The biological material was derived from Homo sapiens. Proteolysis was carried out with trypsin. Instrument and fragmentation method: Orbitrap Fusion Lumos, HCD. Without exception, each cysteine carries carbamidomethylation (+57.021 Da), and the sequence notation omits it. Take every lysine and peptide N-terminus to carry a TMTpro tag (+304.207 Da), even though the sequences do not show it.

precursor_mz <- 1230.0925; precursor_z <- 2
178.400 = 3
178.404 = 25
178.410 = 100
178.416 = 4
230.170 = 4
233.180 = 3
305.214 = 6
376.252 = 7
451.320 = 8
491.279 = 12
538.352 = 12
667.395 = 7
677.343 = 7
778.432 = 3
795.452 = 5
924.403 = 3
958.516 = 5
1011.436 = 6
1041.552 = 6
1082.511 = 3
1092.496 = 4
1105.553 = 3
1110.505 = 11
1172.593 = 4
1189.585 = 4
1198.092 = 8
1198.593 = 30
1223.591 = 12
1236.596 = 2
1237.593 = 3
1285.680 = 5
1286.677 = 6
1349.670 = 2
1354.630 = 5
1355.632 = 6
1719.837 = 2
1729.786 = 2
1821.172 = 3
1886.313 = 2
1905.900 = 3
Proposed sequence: ADGESCSVLMM[+15.9949]YQESK
Conf.: very high, 99%
Modified residues: oxidation on M11
Calculated mass: 2458.1675 Da
Error: +1.2 ppm
Intensity explained: 45%
Backbone bonds with an ion: 13 of 15
Protein: Antithrombin-III (SERPINC1, P41361)
Protein positions: 275-290
Organism: Bos taurus
Measured neutral mass: 2458.170 Da
Fragment ions: 305.214 intact tag | 376.252 b1 | 451.320 y1 | 491.279 b2 | 538.352 y2 | 667.395 y3 | 677.343 b4 | 778.432 y4-NH3 | 795.452 y4 | 924.403 b6 | 958.516 y5 | 1011.436 b7 | 1041.552 y6-CH4SO | 1082.511 a8 | 1092.496 b8-H2O | 1105.553 y6 | 1110.505 b8 | 1172.593 y7-CH4SO | 1198.092 precursor-CH4SO²⁺ | 1223.591 b9 | 1236.596 y7 | 1285.680 y8-CH4SO | 1286.677 y8-CH4SO iso1 | 1349.670 y8 | 1354.630 b10 | 1355.632 b10 iso1